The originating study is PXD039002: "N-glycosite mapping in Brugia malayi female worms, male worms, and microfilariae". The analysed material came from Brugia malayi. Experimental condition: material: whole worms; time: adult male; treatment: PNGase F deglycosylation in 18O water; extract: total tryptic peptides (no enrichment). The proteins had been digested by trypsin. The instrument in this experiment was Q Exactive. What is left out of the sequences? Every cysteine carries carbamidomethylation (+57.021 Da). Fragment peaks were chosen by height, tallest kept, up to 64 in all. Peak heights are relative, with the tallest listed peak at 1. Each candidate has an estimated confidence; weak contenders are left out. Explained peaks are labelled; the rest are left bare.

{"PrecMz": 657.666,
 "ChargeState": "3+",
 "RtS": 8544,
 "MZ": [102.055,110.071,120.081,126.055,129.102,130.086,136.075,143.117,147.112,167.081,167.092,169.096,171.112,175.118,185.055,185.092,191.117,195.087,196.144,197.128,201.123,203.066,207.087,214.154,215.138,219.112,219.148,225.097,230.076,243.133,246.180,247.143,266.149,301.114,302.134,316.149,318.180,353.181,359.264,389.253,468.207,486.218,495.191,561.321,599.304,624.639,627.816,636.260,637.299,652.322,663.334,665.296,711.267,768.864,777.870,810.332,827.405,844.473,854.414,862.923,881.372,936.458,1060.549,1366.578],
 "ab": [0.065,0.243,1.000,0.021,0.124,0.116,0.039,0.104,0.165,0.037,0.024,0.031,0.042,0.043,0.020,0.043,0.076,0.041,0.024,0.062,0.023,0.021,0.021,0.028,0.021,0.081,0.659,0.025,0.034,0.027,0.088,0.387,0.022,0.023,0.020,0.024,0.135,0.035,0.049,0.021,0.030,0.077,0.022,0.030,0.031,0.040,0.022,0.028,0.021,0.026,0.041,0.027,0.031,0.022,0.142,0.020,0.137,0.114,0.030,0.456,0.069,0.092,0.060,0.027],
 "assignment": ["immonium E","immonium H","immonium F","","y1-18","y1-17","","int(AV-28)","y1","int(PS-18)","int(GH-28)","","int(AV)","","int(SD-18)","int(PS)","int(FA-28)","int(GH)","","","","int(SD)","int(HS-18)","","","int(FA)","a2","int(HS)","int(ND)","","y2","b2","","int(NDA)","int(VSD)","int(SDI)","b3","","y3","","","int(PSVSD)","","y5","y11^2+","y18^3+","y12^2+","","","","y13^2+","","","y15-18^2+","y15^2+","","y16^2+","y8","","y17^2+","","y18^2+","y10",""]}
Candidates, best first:
  VFAVNDAGHSEPSVSDIVK, 0.99
PTMs: none
Elemental formula: C86H135N23O30
Calculated mass: 1969.9745 Da
Order taken from the database: N5-D6, S10-E11, P12-V14, S15-D16